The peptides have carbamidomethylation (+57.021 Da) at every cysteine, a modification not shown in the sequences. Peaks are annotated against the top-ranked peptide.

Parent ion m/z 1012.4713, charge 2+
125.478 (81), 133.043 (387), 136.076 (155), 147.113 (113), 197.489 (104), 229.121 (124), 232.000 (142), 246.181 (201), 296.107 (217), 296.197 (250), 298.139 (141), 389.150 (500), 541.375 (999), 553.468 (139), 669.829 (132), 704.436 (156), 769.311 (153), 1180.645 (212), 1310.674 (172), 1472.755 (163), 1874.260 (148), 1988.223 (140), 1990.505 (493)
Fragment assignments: 147.113: y1, 246.181: y2, 541.375: y5, 704.436: y6, 1180.645: y10, 1472.755: y12, 229.121: b2, 389.150: b3, 296.197: internal PVV, 133.043: Imm-C(cam), 136.076: Imm-Y
Peptide: LDCYYEFDDVYPVVVK
How sure: 0.99
Modifications: only the fixed ones | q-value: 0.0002 | Protein: Protein odr-4 homolog (LOC113494920, A0A7E5VM21) | Taxon: Trichoplusia ni | Residues whose order the peaks leave open: L1-D2, Y5-E6, F7-V10, P12-V14

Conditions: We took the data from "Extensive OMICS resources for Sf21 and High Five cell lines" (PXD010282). Species listed for the study: Spodoptera frugiperda and Trichoplusia ni. Sample conditions: strain: High Five; material: cells; extract: tryptic peptides, high pH reversed-phase prefractionated; method: MaxQuant Andromeda peak list, HCD FTMS. Digestion enzyme: trypsin. Fragment peaks have been charge-reduced to 1+ wherever their charge could be determined.